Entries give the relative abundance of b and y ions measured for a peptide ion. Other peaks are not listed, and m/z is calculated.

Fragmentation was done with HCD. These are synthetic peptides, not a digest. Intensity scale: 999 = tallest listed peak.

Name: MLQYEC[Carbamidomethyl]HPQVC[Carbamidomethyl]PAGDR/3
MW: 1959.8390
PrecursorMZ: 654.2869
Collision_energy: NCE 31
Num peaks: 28
174.087 21 y3^2
175.119 999 y1
245.132 279 b2
338.148 44 y6^2
347.167 73 y3
373.190 365 b3
418.204 38 y4
481.697 14 b7^2
500.237 268 y9^2
515.257 571 y5
530.223 216 b8^2
536.254 9 b4
568.767 186 y10^2
594.252 12 b9^2
648.782 128 y11^2
675.288 216 y6
713.304 212 y12^2
772.328 9 b12^2
774.356 116 y7
794.835 944 y13^2
858.865 302 y14^2
902.415 77 y8
915.406 295 y15^2
962.386 31 b7
999.468 934 y9
1136.527 84 y10
1296.557 55 y11
1425.600 28 y12

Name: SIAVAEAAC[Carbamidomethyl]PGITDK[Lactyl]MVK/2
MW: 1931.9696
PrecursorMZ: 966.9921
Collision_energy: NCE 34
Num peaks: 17
147.113 81 y1
201.123 326 b2
246.181 36 y2
272.160 609 b3
371.229 132 b4
377.222 46 y3
442.266 62 b5
571.309 47 b6
577.338 202 y4
610.804 26 y10^2
642.346 69 b7
692.365 57 y5
713.383 35 b8
793.412 235 y6
873.413 43 b9
963.518 97 y8
1060.571 999 y9

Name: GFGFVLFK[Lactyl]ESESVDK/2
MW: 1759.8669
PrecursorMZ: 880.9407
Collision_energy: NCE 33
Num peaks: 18
147.113 114 y1
205.097 646 b2
262.119 807 b3
262.140 339 y2
361.208 105 y3
409.187 288 b4
448.240 496 y4
508.255 144 b5
570.775 55 y9^2
577.283 165 y5
621.340 69 b6
664.315 502 y6
793.357 476 y7
993.474 615 y8
1140.542 959 y9
1253.626 999 y10
1352.694 333 y11
1556.784 60 y13

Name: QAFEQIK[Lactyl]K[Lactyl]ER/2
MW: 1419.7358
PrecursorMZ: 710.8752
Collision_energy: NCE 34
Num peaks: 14
175.119 442 y1
200.103 282 b2
304.162 188 y2
347.171 188 b3
476.214 82 b4
504.278 454 y3
604.273 38 b5
704.394 999 y4
817.478 704 y5
917.473 32 b7
945.536 671 y6
1074.579 590 y7
1221.647 819 y8
1292.684 140 y9

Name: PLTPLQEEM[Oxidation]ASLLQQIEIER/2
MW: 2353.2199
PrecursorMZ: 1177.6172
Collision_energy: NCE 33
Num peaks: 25
175.119 536 y1
211.144 999 b2
304.162 253 y2
312.192 709 b3
409.245 51 b4
417.246 302 y3
522.329 95 b5
546.288 518 y4
650.387 73 b6
659.372 306 y5
779.430 89 b7
787.431 425 y6
908.472 86 b8
915.489 650 y7
973.499 64 y16^2
1022.025 267 y17^2
1028.573 706 y8
1072.549 94 y18^2
1141.658 441 y9
1228.690 853 y10
1299.727 796 y11
1446.762 216 y12
1575.805 258 y13
1704.847 292 y14
1832.906 134 y15

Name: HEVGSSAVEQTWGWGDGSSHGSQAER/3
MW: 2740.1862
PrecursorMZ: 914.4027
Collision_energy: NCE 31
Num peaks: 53
175.119 356 y1
212.103 77 b4^2
252.132 120 y4^2
267.109 999 b2
304.162 81 y2
334.654 47 b7^2
366.177 189 b3
375.199 125 y3
384.188 87 b8^2
392.688 153 y7^2
423.199 58 b4
436.204 39 y8^2
448.709 34 b9^2
503.257 66 y4
508.231 395 y10^2
510.231 61 b5
512.738 15 b10^2
563.262 150 b11^2
565.745 40 y11^2
590.289 47 y5
594.255 130 y12^2
597.263 45 b6
647.311 410 y6
656.302 24 b12^2
668.300 251 b7
687.295 173 y13^2
715.806 191 y14^2
767.368 197 b8
777.852 6 b14^2
784.370 138 y7
808.845 77 y15^2
859.369 19 y16^2
871.402 160 y8
896.411 124 b9
923.399 28 y17^2
958.434 4 y9
979.419 54 b19^2
987.920 38 y18^2
1015.455 212 y10
1024.469 106 b10
1037.454 28 y19^2
1125.517 147 b11
1130.482 34 y11
1187.504 464 y12
1188.515 472 y23^2
1238.050 38 y24^2
1302.571 36 y25^2
1311.596 27 b12
1368.618 35 b13
1373.583 106 y13
1430.604 332 y14
1616.684 32 y15
1726.746 6 b16

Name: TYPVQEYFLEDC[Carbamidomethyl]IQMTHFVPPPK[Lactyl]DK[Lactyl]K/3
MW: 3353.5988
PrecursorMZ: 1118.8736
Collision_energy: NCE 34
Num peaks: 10
147.113 71 y1
265.118 109 b2
347.229 152 y2
362.171 32 b3
462.256 49 y3
589.298 34 b5
759.425 144 y5
856.477 289 y6
953.530 999 y7
1052.599 75 y8

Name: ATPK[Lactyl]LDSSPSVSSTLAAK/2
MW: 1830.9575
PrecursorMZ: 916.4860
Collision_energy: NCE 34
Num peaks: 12
147.113 336 y1
218.150 464 y2
289.187 236 y3
470.261 173 b4
677.383 339 y7
772.396 174 b15^2
830.444 721 y16^2
960.536 999 y10
1047.568 287 y11
1134.600 549 y12
1249.627 642 y13
1362.711 612 y14

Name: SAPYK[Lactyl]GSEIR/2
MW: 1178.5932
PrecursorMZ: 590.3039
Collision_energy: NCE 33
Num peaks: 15
159.076 90 b2
175.119 457 y1
256.129 26 b3
288.203 187 y2
381.211 30 y6^2
417.246 10 y3
462.743 98 y7^2
504.278 54 y4
511.269 999 y8^2
546.788 9 y9^2
561.299 519 y5
761.415 579 y6
924.479 426 y7
1005.489 22 b9
1021.531 396 y8

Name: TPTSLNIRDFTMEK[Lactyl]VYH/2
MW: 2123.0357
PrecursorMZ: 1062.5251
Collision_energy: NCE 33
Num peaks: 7
156.077 591 y1
199.108 400 b2
300.155 583 b3
387.187 429 b4
500.271 847 b5
1377.683 905 b12
1506.726 999 b13

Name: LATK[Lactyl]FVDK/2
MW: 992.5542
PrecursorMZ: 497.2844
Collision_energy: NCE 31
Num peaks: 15
147.113 445 y1
185.128 699 b2
262.140 403 y2
286.176 161 b3
354.700 61 y5^2
361.208 198 y3
405.224 156 y6^2
440.742 13 y7^2
486.292 37 b4
508.277 399 y4
633.361 12 b5
708.393 314 y5
809.440 999 y6
847.456 9 b7
880.477 733 y7

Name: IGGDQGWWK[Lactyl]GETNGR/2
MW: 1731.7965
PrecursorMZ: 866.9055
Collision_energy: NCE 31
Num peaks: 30
171.113 71 b2
175.119 464 y1
228.134 118 b3
232.140 129 y2
343.161 150 b4
346.183 172 y3
447.231 394 y4
471.220 69 b5
510.249 130 y8^2
528.241 65 b6
576.274 95 y5
579.272 70 b10^2
603.289 21 y9^2
633.295 999 y6
694.318 5 b12^2
695.829 26 y11^2
714.321 66 b7
753.342 29 y12^2
810.363 15 y14^2
833.411 654 y7
900.400 38 b8
1019.490 870 y8
1100.516 5 b9
1157.537 16 b10
1205.570 297 y9
1262.591 304 y10
1390.650 95 y11
1505.677 8 y12
1562.698 7 y13
1619.720 100 y14

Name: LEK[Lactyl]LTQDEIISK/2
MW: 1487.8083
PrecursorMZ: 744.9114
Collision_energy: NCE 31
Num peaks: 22
147.113 715 y1
234.145 448 y2
243.134 540 b2
347.229 454 y3
443.250 836 b3
460.313 169 y4
556.334 161 b4
589.356 57 y5
623.848 47 y10^2
628.343 137 b10^2
671.859 65 b11^2
704.383 390 y6
785.440 26 b6
832.441 148 y7
900.467 113 b7
933.489 999 y8
1029.510 157 b8
1046.573 611 y9
1142.594 19 b9
1246.689 365 y10
1255.678 8 b10
1375.731 17 y11

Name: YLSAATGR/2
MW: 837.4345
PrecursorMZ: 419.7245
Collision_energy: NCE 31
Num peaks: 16
175.119 91 y1
202.616 2 y4^2
232.140 23 y2
238.135 3 y5^2
277.155 147 b2
281.651 2 y6^2
333.188 45 y3
338.193 5 y7^2
364.187 21 b3
404.225 120 y4
435.224 3 b4
475.262 130 y5
506.261 1 b5
562.294 999 y6
664.330 1 b7
675.378 136 y7